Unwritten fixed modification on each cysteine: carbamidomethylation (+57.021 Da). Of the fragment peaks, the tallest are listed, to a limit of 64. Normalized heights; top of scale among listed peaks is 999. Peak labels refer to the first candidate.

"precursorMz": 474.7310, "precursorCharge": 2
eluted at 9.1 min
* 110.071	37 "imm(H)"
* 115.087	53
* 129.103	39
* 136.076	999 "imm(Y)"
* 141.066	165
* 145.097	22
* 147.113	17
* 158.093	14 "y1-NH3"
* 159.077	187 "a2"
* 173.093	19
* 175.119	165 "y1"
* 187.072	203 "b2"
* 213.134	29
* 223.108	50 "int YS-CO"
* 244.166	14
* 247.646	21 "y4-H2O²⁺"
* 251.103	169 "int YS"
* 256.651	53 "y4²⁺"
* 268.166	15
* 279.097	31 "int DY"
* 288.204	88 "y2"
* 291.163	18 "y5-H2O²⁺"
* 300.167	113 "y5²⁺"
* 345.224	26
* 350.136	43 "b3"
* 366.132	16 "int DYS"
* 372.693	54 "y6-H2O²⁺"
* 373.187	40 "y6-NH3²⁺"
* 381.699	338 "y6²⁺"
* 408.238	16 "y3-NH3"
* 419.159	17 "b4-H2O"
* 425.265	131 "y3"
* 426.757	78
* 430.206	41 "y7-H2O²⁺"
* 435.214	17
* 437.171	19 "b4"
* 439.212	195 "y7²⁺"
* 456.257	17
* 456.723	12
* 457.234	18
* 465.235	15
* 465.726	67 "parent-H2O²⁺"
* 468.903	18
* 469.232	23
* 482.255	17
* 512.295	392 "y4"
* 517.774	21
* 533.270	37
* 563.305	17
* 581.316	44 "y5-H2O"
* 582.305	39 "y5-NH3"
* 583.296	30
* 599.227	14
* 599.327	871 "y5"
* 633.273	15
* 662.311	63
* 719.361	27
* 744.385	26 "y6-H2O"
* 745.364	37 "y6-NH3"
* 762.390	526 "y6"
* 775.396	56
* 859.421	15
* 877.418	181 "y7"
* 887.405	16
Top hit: ADYSSHLR
Confidence: confident
Chemical formula: C40H61N13O14
Calculated mass: 947.4461 Da
Precursor error: +1.4 ppm
Explained intensity: 85%
Cleavages seen: 7 of 7
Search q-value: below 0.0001

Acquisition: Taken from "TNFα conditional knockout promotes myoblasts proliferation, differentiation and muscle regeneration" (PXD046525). The analysed material came from Mus musculus. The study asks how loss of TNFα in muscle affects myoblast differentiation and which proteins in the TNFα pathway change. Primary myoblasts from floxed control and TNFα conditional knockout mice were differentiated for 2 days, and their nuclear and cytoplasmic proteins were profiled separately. Sample conditions: material: primary myoblasts; genotype: floxed control (Tnf flox); time: 2 days differentiation; extract: nuclear protein fraction. The proteins were cleaved with trypsin. The instrument was Orbitrap Exploris 480, and the fragmentation method was HCD.